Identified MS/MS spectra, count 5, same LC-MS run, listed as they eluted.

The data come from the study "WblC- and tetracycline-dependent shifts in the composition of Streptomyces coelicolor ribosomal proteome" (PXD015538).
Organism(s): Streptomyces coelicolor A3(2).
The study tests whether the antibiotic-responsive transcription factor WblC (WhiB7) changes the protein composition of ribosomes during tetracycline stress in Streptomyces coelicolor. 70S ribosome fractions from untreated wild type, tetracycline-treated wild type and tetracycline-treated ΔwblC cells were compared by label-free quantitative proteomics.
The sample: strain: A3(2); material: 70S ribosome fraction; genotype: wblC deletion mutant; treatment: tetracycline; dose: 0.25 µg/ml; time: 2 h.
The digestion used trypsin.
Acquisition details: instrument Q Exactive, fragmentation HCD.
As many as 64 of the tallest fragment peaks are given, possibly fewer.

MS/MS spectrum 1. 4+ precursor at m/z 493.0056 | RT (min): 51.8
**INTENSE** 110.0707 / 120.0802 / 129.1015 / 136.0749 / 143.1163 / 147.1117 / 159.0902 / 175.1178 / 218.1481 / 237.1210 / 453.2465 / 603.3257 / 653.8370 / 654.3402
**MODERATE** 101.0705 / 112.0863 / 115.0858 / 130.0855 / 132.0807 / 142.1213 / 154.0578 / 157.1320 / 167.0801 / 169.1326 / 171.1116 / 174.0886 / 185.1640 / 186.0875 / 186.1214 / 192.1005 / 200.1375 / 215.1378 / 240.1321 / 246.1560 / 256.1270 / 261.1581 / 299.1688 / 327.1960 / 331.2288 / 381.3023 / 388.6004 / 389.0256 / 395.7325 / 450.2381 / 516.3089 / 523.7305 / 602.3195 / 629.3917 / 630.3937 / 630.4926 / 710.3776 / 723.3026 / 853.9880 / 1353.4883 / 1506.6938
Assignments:
175.1178,y1 +R
450.2381,y3 +FQ
395.7325,y6^2 +RLA
453.2465,y7^2 +D
603.3257,y10^2 +GKD
653.8370,y11^2 +T
710.3776,y12^2 +L
237.1210,a2
101.0705,immonium Q
112.0863,immonium R-NH3
120.0802,immonium F
136.0749,immonium Y
654.3402,y11^2 isotope
Best match: TYDGILTGKDDRLAFQR
Estimated probability: 90%

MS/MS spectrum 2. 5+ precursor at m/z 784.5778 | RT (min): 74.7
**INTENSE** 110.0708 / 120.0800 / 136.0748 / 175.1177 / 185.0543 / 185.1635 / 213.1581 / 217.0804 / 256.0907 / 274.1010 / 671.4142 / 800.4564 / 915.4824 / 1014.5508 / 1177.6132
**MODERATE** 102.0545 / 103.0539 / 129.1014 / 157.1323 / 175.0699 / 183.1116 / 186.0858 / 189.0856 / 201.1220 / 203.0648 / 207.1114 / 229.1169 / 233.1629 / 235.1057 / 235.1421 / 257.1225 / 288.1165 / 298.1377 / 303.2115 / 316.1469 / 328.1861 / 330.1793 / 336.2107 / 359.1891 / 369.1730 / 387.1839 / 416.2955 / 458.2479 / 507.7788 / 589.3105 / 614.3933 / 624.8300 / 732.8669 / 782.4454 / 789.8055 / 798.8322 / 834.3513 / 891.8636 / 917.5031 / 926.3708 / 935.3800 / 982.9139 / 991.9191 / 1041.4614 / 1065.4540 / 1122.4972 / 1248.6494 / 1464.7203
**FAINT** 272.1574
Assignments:
175.1177,y1 +R
303.2115,y2 +K
416.2955,y3 +L
614.3933,y5 +PT
671.4142,y6 +G
336.2107,y6^2
800.4564,y7 +E
915.4824,y8 +D
458.2479,y8^2
1014.5508,y9 +V
507.7788,y9^2
1177.6132,y10 +Y
589.3105,y10^2
1248.6494,y11 +A
624.8300,y11^2
1464.7203,y13 +SE
732.8669,y13^2
213.1581,b2 +VL
328.1861,b3 +D
1041.4614,b20^2
782.4454,y7-H2O
185.1635,a2
175.0699,DS-CO internal
183.1116,SL-H2O internal
185.0543,DS-H2O internal
186.0858,AN internal
189.0856,TD-CO internal
201.1220,SL internal
203.0648,DS internal
207.1114,AY-CO internal
217.0804,TD internal
229.1169,LD internal
235.1057,AY internal
256.0907,DSA-H2O internal
257.1225,ANA internal
272.1574,SAI internal
274.1010,DSA internal
288.1165,TDA internal
298.1377,LDS-H2O internal
316.1469,LDS internal
387.1839,LDSA internal
102.0545,immonium E
110.0708,immonium H
120.0800,immonium F
136.0748,immonium Y
Best match: VLDSAIANAAHNYDHTDADSLFISEAYVDEGPTLKR
Estimated probability: 90%

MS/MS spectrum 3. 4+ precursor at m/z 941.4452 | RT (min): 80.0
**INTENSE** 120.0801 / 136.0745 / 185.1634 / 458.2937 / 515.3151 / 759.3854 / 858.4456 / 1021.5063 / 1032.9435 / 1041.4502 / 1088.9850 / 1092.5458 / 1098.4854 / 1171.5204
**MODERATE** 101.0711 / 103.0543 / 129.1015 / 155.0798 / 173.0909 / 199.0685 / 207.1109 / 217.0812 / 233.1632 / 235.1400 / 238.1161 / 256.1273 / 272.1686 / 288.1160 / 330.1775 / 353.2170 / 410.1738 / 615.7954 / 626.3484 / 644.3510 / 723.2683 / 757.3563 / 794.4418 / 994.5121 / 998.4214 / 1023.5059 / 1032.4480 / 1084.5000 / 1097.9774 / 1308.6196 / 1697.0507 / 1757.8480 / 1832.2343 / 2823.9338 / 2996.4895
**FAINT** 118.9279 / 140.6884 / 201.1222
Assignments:
458.2937,y4
515.3151,y5 +G
644.3510,y6 +E
759.3854,y7 +D
858.4456,y8 +V
1021.5063,y9 +Y
1092.5458,y10 +A
1308.6196,y12 +SE
1041.4502,b20^2
1097.9774,b21^2 +L
1171.5204,b22^2 +F
129.1015,y1-H2O
626.3484,y6-H2O
1032.4480,b20-H2O^2
1032.9435,b20-NH3^2
1088.9850,b21-H2O^2
185.1634,a2
155.0798,GP internal
199.0685,TD-H2O internal
201.1222,SL internal
217.0812,TD internal
238.1161,GPT-H2O internal
256.1273,GPT internal
288.1160,TDA internal
120.0801,immonium F
136.0745,immonium Y
Best match: VLDSAIANAAHNYDHTDADSLFISEAYVDEGPTLK
Estimated probability: 90%

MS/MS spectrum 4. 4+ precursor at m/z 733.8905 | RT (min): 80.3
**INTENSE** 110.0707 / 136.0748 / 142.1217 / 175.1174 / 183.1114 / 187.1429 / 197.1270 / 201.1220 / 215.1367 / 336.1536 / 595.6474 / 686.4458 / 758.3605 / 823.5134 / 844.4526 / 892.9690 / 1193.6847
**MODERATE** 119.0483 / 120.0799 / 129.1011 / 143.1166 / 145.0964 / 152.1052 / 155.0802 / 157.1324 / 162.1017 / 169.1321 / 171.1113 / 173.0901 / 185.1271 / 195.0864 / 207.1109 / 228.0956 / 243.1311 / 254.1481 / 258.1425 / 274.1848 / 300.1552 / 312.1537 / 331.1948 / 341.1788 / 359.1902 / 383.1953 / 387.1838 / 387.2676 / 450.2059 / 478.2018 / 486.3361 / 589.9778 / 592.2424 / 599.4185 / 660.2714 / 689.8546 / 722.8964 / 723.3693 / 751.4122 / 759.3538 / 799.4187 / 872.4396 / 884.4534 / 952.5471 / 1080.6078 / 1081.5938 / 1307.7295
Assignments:
175.1174,y1 +R
274.1848,y2 +V
387.2676,y3 +L
486.3361,y4 +V
599.4185,y5 +I
686.4458,y6 +S
823.5134,y7 +H
952.5471,y8 +E
1080.6078,y9 +Q
1193.6847,y10 +L
1307.7295,y11 +N
722.8964,y12^2 +H
751.4122,y13^2 +G
892.9690,y16^2 +PGE
595.6474,y16^3
215.1367,b2 +LT
359.1902,b4 +SG
884.4534,y16-NH3^2
197.1270,b2-H2O
341.1788,b4-H2O
187.1429,a2
331.1948,a4
143.1166,GI-CO internal
145.0964,TA-CO internal
155.0802,PG internal
171.1113,GI internal
173.0901,TA internal
183.1114,VT-H2O internal
195.0864,GH internal
201.1220,VT internal
243.1311,IE internal
258.1425,SGI internal
300.1552,GIE internal
336.1536,TAY internal
387.1838,SGIE internal
478.2018,PGEGH internal
592.2424,PGEGHN internal
110.0707,immonium H
136.0748,immonium Y
Best match: LTSGIEVTAYIPGEGHNLQEHSIVLVR
Estimated probability: 99%

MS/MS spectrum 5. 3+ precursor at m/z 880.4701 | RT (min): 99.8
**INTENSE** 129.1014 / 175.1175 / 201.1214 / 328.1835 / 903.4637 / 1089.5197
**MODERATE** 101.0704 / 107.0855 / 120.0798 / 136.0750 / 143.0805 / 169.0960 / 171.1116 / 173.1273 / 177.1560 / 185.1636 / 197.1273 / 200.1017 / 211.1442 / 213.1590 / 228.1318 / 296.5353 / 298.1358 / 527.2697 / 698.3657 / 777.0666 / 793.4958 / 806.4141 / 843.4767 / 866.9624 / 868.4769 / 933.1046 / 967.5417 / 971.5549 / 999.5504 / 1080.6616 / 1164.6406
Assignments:
175.1175,y1 +R
806.4141,y7
903.4637,y8 +P
1089.5197,y10 +GE
213.1590,b2 +LV
328.1835,b3 +D
698.3657,b7
967.5417,b10 +VGI
185.1636,a2
143.0805,AA internal
171.1116,IG internal
173.1273,SI-CO internal
200.1017,AQ internal
201.1214,SI internal
228.1318,AVG internal
101.0704,immonium Q
Best match: LVDIGEAVGIIAAQSIGEPGTQLTMR
Estimated probability: 90%